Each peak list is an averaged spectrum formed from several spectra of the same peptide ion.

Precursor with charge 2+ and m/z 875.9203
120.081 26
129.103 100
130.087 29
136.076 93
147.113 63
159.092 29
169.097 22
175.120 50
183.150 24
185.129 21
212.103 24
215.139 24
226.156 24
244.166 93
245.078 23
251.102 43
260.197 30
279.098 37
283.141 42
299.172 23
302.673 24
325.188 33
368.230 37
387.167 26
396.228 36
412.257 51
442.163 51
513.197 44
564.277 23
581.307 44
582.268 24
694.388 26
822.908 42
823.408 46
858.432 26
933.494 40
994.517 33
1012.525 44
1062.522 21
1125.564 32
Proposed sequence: DYYAIMGVKPTDDLK, carrying a sodium ion in place of a proton (+21.982 Da) at an undetermined site, probability 99%
Peak labels:
147.11	y1
260.20	y2
994.52	y9
1125.56	y10
279.10	b2
442.16	b3
513.20	b4
129.10	y1-H2O
130.09	y1-NH3
251.10	a2
136.08	Imm-Y

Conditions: The sample was taken from Escherichia coli. Fragmentation: HCD.